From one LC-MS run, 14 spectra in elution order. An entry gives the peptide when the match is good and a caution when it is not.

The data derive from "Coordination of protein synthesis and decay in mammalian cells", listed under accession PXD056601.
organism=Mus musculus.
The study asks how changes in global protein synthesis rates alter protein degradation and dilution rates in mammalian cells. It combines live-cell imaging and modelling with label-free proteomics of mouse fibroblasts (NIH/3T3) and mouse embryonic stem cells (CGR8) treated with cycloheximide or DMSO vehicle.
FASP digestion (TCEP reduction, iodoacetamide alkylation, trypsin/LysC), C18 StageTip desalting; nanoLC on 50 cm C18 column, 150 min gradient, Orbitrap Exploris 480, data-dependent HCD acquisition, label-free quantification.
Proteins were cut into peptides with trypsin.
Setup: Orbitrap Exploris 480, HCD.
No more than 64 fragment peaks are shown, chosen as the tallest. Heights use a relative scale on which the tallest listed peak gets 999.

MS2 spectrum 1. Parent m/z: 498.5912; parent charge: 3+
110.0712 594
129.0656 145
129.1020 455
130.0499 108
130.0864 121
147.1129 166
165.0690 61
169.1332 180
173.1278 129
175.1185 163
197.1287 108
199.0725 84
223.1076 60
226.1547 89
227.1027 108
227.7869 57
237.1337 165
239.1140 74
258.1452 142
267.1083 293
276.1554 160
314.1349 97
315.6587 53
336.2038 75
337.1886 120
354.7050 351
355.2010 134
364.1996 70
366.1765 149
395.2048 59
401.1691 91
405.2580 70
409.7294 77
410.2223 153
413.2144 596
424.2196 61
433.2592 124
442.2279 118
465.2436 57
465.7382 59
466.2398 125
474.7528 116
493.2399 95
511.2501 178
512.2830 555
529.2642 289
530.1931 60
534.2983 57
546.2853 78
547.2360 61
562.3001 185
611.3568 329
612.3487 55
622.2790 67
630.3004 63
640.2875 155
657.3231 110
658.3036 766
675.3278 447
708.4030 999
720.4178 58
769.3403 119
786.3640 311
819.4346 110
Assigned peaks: 147.1129 [y1]; 276.1554 [y2]; 413.2144 [y3]; 512.2830 [y4]; 611.3568 [y5]; 708.4030 [y6]; 354.7050 [y6²⁺]; 226.1547 [b2]; 355.2010 [b3]; 442.2279 [b4]; 529.2642 [b5]; 658.3036 [b6]; 786.3640 [b7]; 129.1020 [y1-H2O]; 130.0864 [y1-NH3]; 258.1452 [y2-H2O]; 395.2048 [y3-H2O]; 819.4346 [y7-NH3]; 409.7294 [y7-H2O²⁺]; 410.2223 [y7-NH3²⁺]; 337.1886 [b3-H2O]; 424.2196 [b4-H2O]; 511.2501 [b5-H2O]; 640.2875 [b6-H2O]; 769.3403 [b7-NH3]; 169.1332 [int PV-CO]; 197.1287 [int PV]; 227.1027 [int PQ(deam)]; 237.1337 [int VH]; 239.1140 [int HE-CO]; 267.1083 [int HE]; 314.1349 [int PQ(deam)S]; 336.2038 [int VVH]; 366.1765 [int VHE]; 401.1691 [int PQ(deam)SS]; 433.2592 [int PVVH]; 465.2436 [int VVHE]; 562.3001 [int PVVHE]; 110.0712 [imm. H]
Peptide call: KPQ(deam)SSEQPVVHEK [95%]
Chemical formula: C64H104N18O23; Bonds covered: 11 of 12; Protein: Calpastatin (Cast, P51125)

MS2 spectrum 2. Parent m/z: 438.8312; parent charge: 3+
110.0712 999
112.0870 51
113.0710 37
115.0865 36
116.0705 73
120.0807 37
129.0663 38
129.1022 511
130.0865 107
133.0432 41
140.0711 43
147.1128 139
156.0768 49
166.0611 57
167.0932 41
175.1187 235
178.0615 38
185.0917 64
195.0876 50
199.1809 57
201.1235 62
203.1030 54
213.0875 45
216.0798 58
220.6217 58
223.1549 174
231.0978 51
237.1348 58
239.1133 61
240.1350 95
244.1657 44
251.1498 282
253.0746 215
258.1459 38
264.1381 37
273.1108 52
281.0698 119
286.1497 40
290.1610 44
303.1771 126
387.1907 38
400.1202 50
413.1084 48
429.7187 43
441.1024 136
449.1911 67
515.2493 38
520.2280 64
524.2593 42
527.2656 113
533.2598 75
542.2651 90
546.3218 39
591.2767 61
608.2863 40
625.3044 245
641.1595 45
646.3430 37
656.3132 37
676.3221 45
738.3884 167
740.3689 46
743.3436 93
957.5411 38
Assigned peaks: 175.1187 [y1]; 303.1771 [y2]; 220.6217 [y3²⁺]; 527.2656 [y4]; 264.1381 [y4²⁺]; 656.3132 [y5]; 743.3436 [y6]; 281.0698 [b2]; 441.1024 [b3]; 286.1497 [y2-NH3]; 641.1595 [b5-H2O]; 253.0746 [a2]; 413.1084 [a3]; 110.0712 [imm. H]; 112.0870 [imm. R-NH3]; 133.0432 [imm. C(cam)]
Peptide call: C(pyrocam)HC(cam)MSESHQR [75%]

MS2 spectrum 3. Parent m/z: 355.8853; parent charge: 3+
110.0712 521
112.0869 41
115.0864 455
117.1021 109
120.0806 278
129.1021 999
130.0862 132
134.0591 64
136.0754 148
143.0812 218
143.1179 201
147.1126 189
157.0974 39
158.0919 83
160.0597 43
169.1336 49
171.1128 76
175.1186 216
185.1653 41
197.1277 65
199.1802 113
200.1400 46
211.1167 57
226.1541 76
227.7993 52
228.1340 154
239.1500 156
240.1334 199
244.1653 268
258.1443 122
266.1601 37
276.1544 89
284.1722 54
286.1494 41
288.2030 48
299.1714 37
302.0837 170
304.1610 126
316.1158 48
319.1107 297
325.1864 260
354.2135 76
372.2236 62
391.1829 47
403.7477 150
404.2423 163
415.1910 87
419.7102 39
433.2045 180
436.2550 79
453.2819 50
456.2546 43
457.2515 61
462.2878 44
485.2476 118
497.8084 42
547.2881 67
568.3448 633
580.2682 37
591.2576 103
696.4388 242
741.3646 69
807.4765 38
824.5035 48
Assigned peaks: 147.1126 [y1]; 244.1653 [y2]; 372.2236 [y3]; 568.3448 [y5]; 696.4388 [y6]; 824.5035 [y7]; 462.2878 [y8²⁺]; 497.8084 [y9²⁺]; 143.0812 [b2]; 129.1021 [y1-H2O]; 130.0862 [y1-NH3]; 226.1541 [y2-H2O]; 354.2135 [y3-H2O]; 453.2819 [y4-H2O]; 807.4765 [y7-NH3]; 404.2423 [y7-NH3²⁺]; 115.0864 [a2]; 299.1714 [int AVQ]; 325.1864 [int PVQ]
Peptide call: AAVQKPVQPK [99%]
Chemical formula: C48H84N14O13; Bonds covered: 8 of 9; Protein: Small ribosomal subunit protein uS15m (Mrps15, Q9DC71)

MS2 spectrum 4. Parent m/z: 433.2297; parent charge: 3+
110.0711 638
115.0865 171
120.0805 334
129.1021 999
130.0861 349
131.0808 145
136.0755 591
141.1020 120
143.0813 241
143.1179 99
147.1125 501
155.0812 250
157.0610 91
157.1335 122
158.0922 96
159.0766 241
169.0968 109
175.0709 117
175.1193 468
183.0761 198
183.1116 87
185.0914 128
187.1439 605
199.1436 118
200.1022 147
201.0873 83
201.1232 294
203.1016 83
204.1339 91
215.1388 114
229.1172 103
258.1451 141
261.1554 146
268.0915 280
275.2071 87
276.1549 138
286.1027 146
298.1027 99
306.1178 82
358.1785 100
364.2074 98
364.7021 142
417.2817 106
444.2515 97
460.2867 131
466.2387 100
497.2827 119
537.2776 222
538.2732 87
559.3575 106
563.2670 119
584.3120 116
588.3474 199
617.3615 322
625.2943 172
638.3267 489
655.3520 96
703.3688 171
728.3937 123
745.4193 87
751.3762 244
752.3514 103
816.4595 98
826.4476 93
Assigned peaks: 147.1125 [y1]; 275.2071 [y2]; 417.2817 [y4]; 617.3615 [y6]; 745.4193 [y7]; 816.4595 [y8]; 444.2515 [y9²⁺]; 201.0873 [b2]; 298.1027 [b3]; 752.3514 [b8]; 129.1021 [y1-H2O]; 130.0861 [y1-NH3]; 728.3937 [y7-NH3]; 364.2074 [y7-H2O²⁺]; 364.7021 [y7-NH3²⁺]; 183.0761 [b2-H2O]
Peptide call: EAD(-h2o)LAAQAEAAKK [80%] or E(-h2o)ADLAAQAEAAKK [5%]
Positional isomers that this scan does not fully resolve.
Protein: Large ribosomal subunit protein uL11m (Mrpl11, Q9CQF0)

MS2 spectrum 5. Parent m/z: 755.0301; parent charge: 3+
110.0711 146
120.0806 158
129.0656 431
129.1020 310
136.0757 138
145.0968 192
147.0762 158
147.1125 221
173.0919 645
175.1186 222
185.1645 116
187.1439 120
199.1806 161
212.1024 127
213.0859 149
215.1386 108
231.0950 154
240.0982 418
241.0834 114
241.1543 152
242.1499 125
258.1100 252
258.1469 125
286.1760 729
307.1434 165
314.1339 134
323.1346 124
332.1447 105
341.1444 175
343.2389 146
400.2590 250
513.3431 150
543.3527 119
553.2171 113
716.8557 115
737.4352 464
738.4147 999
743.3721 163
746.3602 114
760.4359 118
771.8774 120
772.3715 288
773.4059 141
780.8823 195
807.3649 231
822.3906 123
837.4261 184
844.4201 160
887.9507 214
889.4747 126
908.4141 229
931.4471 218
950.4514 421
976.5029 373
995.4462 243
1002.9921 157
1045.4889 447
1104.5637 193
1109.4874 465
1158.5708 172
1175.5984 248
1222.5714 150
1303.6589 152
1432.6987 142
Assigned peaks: 147.1125 [y1]; 760.4359 [y6]; 889.4747 [y7]; 976.5029 [y8]; 1104.5637 [y9]; 1175.5984 [y10]; 1303.6589 [y11]; 1432.6987 [y12]; 716.8557 [y12²⁺]; 780.8823 [y13²⁺]; 837.4261 [y14²⁺]; 887.9507 [y15²⁺]; 1002.9921 [y17²⁺]; 258.1100 [b2]; 129.1020 [y1-H2O]; 258.1469 [y2-NH3]; 1158.5708 [y10-NH3]; 771.8774 [y13-H2O²⁺]; 772.3715 [y13-NH3²⁺]; 240.0982 [b2-H2O]; 241.0834 [b2-NH3]; 341.1444 [b3-H2O]; 314.1339 [int TET-H2O]; 332.1447 [int TET]
Peptide call: EQTETIQEQAQSETDRLQK with an M+1 precursor [99%]
Chemical formula: C91H152N28O39; Bonds covered: 12 of 18; Protein: A-kinase anchor protein 9 (Akap9, Q70FJ1)

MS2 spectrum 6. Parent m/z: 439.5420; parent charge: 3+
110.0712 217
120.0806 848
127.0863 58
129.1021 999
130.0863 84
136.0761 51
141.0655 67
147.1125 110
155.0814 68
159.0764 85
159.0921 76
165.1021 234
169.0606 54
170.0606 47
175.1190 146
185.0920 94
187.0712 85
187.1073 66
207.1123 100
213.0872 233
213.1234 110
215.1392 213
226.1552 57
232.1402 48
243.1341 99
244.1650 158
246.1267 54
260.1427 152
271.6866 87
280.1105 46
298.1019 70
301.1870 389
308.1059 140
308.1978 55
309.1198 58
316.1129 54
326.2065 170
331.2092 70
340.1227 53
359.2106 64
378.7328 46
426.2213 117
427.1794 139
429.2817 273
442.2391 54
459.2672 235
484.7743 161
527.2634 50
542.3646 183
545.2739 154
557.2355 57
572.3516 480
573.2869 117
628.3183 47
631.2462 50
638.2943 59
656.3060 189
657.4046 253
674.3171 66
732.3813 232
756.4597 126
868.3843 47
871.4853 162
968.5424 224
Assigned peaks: 175.1190 [y1]; 426.2213 [y3]; 573.2869 [y4]; 340.1227 [b3]; 631.2462 [b6]; 110.0712 [imm. H]; 120.0806 [imm. F]
Peptide call: DSHFSGLFNHR [65%]

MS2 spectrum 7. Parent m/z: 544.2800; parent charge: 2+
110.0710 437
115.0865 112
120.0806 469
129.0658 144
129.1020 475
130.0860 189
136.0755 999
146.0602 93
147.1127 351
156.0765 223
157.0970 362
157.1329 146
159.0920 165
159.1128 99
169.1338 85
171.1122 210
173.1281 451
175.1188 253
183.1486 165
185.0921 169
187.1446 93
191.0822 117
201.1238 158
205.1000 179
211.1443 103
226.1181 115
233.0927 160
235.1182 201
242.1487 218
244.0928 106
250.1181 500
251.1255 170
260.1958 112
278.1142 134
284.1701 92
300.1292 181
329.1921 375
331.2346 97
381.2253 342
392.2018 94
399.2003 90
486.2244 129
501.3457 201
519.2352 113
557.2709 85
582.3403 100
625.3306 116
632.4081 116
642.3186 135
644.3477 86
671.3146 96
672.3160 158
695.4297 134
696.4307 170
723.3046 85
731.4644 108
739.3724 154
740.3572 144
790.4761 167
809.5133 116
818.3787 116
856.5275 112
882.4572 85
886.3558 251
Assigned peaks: 156.0765 [y1]; 300.1292 [y3]; 399.2003 [y4]; 486.2244 [y5]; 557.2709 [y6]; 671.3146 [y7]; 818.3787 [y8]; 171.1122 [b2]; 110.0710 [imm. H]; 120.0806 [imm. F]
Peptide call: IGVFNASVGSH [98%]
Chemical formula: C48H74N14O15; Bonds covered: 8 of 10; Protein: Ras-related protein Rab-23 (Rab23, P35288)

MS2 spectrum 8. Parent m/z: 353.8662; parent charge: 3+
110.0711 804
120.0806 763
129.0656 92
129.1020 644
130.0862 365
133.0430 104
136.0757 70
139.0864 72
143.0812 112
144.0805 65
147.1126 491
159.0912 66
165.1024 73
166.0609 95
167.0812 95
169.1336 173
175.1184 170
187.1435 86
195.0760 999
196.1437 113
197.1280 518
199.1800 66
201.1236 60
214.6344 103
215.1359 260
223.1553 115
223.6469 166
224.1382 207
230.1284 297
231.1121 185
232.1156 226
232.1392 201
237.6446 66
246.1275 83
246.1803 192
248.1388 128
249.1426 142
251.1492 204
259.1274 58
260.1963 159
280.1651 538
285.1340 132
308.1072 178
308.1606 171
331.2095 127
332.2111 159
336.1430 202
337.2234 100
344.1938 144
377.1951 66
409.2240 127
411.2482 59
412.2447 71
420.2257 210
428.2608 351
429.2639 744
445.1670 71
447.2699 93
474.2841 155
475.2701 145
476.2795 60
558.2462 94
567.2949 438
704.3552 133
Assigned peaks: 147.1126 [y1]; 260.1963 [y2]; 420.2257 [y3]; 567.2949 [y4]; 704.3552 [y5]; 409.2240 [y6²⁺]; 129.1020 [y1-H2O]; 130.0862 [y1-NH3]; 224.1382 [b2-H2O]; 337.2234 [b3-H2O]; 474.2841 [b4-H2O]; 475.2701 [b4-NH3]; 237.6446 [b4-H2O²⁺]; 445.1670 [int HFC(cam)]; 558.2462 [int LHFC(cam)]; 110.0711 [imm. H]; 120.0806 [imm. F]; 133.0430 [imm. C(cam)]
Peptide call: QLLHFC(cam)LK with an M+1 precursor [99%]
Chemical formula: C49H79N13O11S; Bonds covered: 6 of 7; Protein: Signal-induced proliferation-associated protein 1 (Sipa1, P46062)

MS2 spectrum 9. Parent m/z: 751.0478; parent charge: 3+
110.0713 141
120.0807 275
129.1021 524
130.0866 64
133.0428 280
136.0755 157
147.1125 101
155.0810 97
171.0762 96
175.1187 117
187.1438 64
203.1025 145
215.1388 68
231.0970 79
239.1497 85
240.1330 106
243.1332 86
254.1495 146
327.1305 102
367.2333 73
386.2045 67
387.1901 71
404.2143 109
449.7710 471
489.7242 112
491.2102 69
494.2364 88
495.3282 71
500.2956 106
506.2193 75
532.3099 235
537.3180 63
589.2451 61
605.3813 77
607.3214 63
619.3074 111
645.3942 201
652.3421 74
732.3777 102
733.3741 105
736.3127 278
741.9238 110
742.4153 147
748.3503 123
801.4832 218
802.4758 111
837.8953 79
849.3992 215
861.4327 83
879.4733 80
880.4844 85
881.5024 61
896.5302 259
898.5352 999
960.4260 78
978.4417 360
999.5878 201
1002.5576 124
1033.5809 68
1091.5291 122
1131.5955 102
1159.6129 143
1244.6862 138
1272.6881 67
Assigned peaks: 147.1125 [y1]; 404.2143 [y3]; 532.3099 [y4]; 645.3942 [y5]; 801.4832 [y7]; 898.5352 [y8]; 449.7710 [y8²⁺]; 999.5878 [y9]; 500.2956 [y9²⁺]; 1159.6129 [y10]; 1272.6881 [y11]; 231.0970 [b2]; 589.2451 [b5]; 736.3127 [b6]; 849.3992 [b7]; 978.4417 [b8]; 489.7242 [b8²⁺]; 1091.5291 [b9]; 129.1021 [y1-H2O]; 130.0866 [y1-NH3]; 386.2045 [y3-H2O]; 387.1901 [y3-NH3]; 881.5024 [y8-NH3]; 960.4260 [b8-H2O]; 203.1025 [a2]; 155.0810 [int PG]; 215.1388 [int IE-CO]; 243.1332 [int IE]; 254.1495 [int PGV]; 367.2333 [int PGVI]; 491.2102 [int DDFI]; 495.3282 [int PGVIK]; 120.0807 [imm. F]; 133.0428 [imm. C(cam)]
Peptide call: TEKDDFIELC(cam)TPGVIKQEK with an M+1 precursor [99%]
Chemical formula: C98H160N24O34S; Bonds covered: 13 of 18; Protein: Glucocorticoid receptor (Nr3c1, P06537)

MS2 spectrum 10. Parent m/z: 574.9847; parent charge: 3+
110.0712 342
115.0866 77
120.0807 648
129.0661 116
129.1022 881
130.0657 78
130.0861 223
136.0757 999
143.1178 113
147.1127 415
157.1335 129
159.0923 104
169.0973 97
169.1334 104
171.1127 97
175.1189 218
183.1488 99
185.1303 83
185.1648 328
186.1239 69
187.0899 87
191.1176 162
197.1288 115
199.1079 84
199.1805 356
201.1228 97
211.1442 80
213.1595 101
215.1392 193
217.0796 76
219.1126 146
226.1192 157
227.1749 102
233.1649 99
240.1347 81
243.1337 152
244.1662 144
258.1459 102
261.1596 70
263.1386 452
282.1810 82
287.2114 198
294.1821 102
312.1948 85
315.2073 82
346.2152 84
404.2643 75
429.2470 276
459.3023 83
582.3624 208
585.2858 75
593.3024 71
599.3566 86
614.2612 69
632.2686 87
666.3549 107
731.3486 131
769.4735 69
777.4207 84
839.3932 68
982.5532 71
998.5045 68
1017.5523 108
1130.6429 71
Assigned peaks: 147.1127 [y1]; 1017.5523 [y9]; 1130.6429 [y10]; 213.1595 [b2]; 129.1022 [y1-H2O]; 130.0861 [y1-NH3]; 185.1648 [a2]; 136.0757 [imm. Y]
Peptide call: LVTDYLDEKAVQSLK with an M+1 precursor [60%]

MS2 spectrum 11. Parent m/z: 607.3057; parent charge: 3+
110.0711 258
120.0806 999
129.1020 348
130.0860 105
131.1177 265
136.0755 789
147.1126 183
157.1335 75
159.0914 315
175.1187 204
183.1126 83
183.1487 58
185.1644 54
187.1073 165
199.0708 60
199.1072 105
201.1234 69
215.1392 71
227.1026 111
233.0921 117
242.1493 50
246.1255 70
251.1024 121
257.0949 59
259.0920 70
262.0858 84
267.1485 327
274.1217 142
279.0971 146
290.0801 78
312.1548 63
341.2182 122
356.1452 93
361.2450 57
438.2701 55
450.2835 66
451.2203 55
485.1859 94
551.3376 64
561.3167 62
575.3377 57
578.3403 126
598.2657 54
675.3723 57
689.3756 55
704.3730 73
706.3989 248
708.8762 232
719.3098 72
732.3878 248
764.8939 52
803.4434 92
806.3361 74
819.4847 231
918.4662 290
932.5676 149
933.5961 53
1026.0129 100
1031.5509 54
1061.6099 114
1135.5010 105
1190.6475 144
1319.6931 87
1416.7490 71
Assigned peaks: 175.1187 [y1]; 450.2835 [y3]; 578.3403 [y4]; 706.3989 [y5]; 819.4847 [y6]; 932.5676 [y7]; 1061.6099 [y8]; 1190.6475 [y9]; 1319.6931 [y10]; 1416.7490 [y11]; 708.8762 [y11²⁺]; 274.1217 [b2]; 561.3167 [y4-NH3]; 689.3756 [y5-NH3]; 246.1255 [a2]; 356.1452 [int EPE]; 485.1859 [int EPEE]; 120.0806 [imm. F]
Peptide call: LC(cam)EPEEELLQQFKR with an M+1 precursor [99%]
Chemical formula: C79H127N21O26S; Bonds covered: 11 of 13; Protein: Inner nuclear membrane protein Man1 (Lemd3, Q9WU40)

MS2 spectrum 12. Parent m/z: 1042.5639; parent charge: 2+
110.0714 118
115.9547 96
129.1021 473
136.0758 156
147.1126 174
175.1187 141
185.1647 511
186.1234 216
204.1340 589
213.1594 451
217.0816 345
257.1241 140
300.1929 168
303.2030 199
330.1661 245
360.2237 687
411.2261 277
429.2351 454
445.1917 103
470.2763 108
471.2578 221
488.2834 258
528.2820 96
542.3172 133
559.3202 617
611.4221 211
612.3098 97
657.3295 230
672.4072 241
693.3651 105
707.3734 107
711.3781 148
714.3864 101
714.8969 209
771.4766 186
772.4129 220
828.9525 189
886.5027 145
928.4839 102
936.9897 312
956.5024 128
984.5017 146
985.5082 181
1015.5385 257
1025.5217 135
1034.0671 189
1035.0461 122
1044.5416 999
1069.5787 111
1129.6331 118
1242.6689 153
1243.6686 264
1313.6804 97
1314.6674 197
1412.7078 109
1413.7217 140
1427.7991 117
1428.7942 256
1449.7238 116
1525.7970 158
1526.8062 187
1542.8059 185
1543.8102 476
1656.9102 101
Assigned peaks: 147.1126 [y1]; 204.1340 [y2]; 303.2030 [y3]; 360.2237 [y4]; 488.2834 [y5]; 559.3202 [y6]; 672.4072 [y7]; 771.4766 [y8]; 886.5027 [y9]; 1015.5385 [y10]; 1242.6689 [y12]; 1427.7991 [y14]; 714.3864 [y14²⁺]; 1542.8059 [y15]; 213.1594 [b2]; 300.1929 [b3]; 429.2351 [b4]; 542.3172 [b5]; 956.5024 [b9]; 1069.5787 [b10]; 1313.6804 [b12]; 657.3295 [b12²⁺]; 1412.7078 [b13]; 1525.7970 [b14]; 129.1021 [y1-H2O]; 186.1234 [y2-H2O]; 471.2578 [y5-NH3]; 984.5017 [y19-NH3²⁺]; 411.2261 [b4-H2O]; 185.1647 [a2]; 1034.0671 [parent-NH3²⁺]; 217.0816 [int SE]; 257.1241 [int AQG]; 330.1661 [int ISE]; 445.1917 [int SELN(deam)]; 1413.7217 [b13 13C]; 1526.8062 [b14 13C]
Peptide call: VISELN(deam)GKNIEDVIAQGVGK [99%]
Chemical formula: C90H154N24O32; Bonds covered: 17 of 19

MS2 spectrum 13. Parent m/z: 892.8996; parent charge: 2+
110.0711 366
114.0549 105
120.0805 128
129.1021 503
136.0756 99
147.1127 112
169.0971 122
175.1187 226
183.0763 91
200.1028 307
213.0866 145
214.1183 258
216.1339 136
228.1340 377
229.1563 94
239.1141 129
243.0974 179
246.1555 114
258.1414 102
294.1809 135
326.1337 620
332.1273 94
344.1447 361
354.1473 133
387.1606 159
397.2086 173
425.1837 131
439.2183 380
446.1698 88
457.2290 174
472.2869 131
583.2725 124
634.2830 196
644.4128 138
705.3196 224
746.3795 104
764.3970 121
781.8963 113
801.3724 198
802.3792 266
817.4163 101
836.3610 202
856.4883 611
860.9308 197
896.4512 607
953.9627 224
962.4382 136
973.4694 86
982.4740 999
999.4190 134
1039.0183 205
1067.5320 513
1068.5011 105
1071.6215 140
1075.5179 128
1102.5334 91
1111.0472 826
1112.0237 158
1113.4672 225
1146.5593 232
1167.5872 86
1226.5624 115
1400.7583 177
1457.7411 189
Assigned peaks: 147.1127 [y1]; 294.1809 [y2]; 634.2830 [y6]; 705.3196 [y7]; 836.3610 [y8]; 999.4190 [y9]; 1113.4672 [y10]; 228.1340 [b2]; 129.1021 [y1-H2O]; 120.0805 [imm. F]; 136.0756 [imm. Y]
Peptide call: LNMEAINYMAAD(-h2o)GDFK [20%] or LNMEAINYMAADGD(-h2o)FK [20%]
Positional isomers that this scan does not fully resolve.

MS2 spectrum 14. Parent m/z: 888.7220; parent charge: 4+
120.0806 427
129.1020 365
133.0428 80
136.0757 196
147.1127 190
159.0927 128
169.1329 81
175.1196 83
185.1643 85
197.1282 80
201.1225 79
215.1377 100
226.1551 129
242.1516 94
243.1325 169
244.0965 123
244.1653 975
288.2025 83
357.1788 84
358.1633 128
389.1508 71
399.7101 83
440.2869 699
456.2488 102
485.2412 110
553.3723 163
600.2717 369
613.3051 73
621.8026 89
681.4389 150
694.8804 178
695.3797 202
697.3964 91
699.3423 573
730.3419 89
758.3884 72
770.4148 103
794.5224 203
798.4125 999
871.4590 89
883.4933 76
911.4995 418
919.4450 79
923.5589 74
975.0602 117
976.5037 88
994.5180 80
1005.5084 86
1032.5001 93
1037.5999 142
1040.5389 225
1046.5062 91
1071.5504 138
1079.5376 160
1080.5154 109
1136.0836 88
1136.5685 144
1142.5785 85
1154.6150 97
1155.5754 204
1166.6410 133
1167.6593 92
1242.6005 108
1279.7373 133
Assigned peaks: 147.1127 [y1]; 244.1653 [y2]; 440.2869 [y4]; 553.3723 [y5]; 681.4389 [y6]; 794.5224 [y7]; 923.5589 [y8]; 1037.5999 [y9]; 1166.6410 [y10]; 1279.7373 [y11]; 1154.6150 [y20²⁺]; 485.2412 [b4]; 600.2717 [b5]; 699.3423 [b6]; 798.4125 [b7]; 399.7101 [b7²⁺]; 911.4995 [b8]; 456.2488 [b8²⁺]; 1040.5389 [b9]; 1155.5754 [b10]; 1242.6005 [b11]; 621.8026 [b11²⁺]; 1079.5376 [b19²⁺]; 1136.0836 [b20²⁺]; 919.4450 [b24³⁺]; 129.1020 [y1-H2O]; 226.1551 [y2-H2O]; 770.4148 [a7]; 169.1329 [int PV-CO]; 197.1282 [int PV]; 201.1225 [int TV]; 215.1377 [int LE-CO]; 242.1516 [int QI]; 243.1325 [int LE]; 357.1788 [int LEN]; 358.1633 [int LED]; 133.0428 [imm. C(cam)]
Peptide call: DRNVDVVLEDSC(cam)TVGEIKQILENELQIPVPK with an M+2 precursor [95%]
Chemical formula: C153H257N41O53S; Bonds covered: 19 of 30; Protein: FAS-associated factor 1 (Faf1, P54731)